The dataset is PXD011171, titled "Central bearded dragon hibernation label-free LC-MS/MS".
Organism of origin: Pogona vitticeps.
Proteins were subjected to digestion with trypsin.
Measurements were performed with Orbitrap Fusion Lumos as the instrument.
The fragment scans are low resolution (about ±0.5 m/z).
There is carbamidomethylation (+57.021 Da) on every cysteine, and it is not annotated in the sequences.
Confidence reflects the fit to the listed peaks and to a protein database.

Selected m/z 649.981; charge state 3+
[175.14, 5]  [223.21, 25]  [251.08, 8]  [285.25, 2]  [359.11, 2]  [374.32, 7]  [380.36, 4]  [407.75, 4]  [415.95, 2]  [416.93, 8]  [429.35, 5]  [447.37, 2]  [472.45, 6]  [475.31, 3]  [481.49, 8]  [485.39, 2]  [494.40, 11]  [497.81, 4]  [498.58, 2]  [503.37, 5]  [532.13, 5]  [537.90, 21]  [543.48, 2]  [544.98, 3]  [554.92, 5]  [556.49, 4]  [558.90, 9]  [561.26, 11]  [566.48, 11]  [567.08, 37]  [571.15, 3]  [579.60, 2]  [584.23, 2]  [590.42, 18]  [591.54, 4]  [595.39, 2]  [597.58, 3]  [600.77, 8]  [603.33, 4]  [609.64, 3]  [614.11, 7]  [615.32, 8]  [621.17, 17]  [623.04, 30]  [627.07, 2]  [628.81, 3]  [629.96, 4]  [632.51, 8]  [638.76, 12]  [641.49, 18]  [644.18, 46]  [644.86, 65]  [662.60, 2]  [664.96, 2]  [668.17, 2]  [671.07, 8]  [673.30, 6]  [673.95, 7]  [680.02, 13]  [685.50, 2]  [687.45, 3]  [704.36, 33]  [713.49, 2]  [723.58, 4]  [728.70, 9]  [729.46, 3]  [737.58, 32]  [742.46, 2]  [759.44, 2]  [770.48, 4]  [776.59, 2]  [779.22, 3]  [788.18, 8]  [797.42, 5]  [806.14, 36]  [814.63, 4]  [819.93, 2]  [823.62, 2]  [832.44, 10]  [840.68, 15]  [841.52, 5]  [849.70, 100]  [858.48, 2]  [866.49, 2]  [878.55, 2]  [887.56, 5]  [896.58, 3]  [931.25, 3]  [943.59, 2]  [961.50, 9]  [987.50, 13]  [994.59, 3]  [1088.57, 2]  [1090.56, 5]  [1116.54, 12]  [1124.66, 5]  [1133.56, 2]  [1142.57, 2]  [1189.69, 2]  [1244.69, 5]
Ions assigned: y1 +R at 175.14, y3 +AQ at 374.32, y4 +E at 503.37, y5 +S at 590.42, y6 +N at 704.36, y7 +K at 832.44, y8 +E at 961.50, y8²⁺ at 481.49, y9 +E at 1090.56, y10 +V at 1189.69, y10²⁺ at 595.39, y12²⁺ +QR at 737.58, y13²⁺ +H at 806.14, y13³⁺ at 537.90, y14²⁺ +S at 849.70, y14³⁺ at 567.08, y15³⁺ +Y at 621.17, b2 +SY at 251.08, b4 +SH at 475.31, b5 +Q at 603.33, b6 +R at 759.44, b7 +V at 858.48, b8 +E at 987.50, b8²⁺ at 494.40, b9 +E at 1116.54, b9²⁺ at 558.90, b10 +K at 1244.69, b10²⁺ at 623.04, b11²⁺ +N at 680.02, b13²⁺ +SE at 788.18, b15²⁺ +AQ at 887.56, y14-H2O²⁺ at 840.68, b11-H2O²⁺ at 671.07, a2 at 223.21, parent-H2O³⁺ at 644.18, y5 isotope at 591.54
Proposed sequence: SYSHQRVEEKNSEAQR
Confidence: 0.99
Also possible: none
Formula: C79H126N28O30 | Intensity explained: 63% | Backbone bonds with an ion: 14 of 15 | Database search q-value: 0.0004 | Organism: Pogona vitticeps | Neutral mass: 1946.921 Da | Stretches of unproven order: A14-Q15